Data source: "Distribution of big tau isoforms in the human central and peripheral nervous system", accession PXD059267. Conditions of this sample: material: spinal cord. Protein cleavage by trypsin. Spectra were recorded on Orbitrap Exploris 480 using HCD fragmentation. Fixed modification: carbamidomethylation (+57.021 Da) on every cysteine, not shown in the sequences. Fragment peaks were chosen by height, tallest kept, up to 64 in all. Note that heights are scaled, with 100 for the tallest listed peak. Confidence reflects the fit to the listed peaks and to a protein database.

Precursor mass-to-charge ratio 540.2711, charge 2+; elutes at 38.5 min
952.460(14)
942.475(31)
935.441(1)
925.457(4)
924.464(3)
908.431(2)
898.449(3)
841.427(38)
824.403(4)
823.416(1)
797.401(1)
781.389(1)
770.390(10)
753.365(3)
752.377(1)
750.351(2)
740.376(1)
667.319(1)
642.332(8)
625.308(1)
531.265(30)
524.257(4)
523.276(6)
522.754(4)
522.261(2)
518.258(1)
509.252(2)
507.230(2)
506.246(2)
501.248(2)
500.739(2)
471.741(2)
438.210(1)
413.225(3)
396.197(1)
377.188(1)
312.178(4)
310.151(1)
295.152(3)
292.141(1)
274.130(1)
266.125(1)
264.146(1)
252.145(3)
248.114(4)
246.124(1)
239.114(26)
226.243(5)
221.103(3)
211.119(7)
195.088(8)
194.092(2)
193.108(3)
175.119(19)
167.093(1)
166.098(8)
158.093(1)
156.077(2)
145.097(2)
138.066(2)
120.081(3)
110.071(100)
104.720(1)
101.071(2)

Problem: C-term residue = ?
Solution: Arginine (R).

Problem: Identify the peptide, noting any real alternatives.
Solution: {"HTAQTQTHR": "high, 99%"}

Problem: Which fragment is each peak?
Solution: 101.07 = imm. Q | 110.07 = imm. H | 158.09 = y1-NH3 | 175.12 = y1 | 211.12 = a2 | 221.10 = b2-H2O | 239.11 = b2 | 292.14 = b3-H2O | 295.15 = y2-NH3 | 310.15 = b3 | 312.18 = y2 | 377.19 = y6-NH3++ | 396.20 = y3-NH3 | 413.23 = y3 | 438.21 = b4 | 471.74 = y8++ | 523.28 = y4-H2O | 524.26 = y4-NH3 | 531.27 = parent-H2O++ | 625.31 = y5-NH3 | 642.33 = y5 | 667.32 = b6 | 750.35 = b7-H2O | 752.38 = y6-H2O | 753.37 = y6-NH3 | 770.39 = y6 | 823.42 = y7-H2O | 824.40 = y7-NH3 | 841.43 = y7 | 924.46 = y8-H2O | 925.46 = y8-NH3 | 942.48 = y8

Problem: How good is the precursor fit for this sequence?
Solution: That is an error of +0.8 ppm, since the calculated m/z is 540.2707.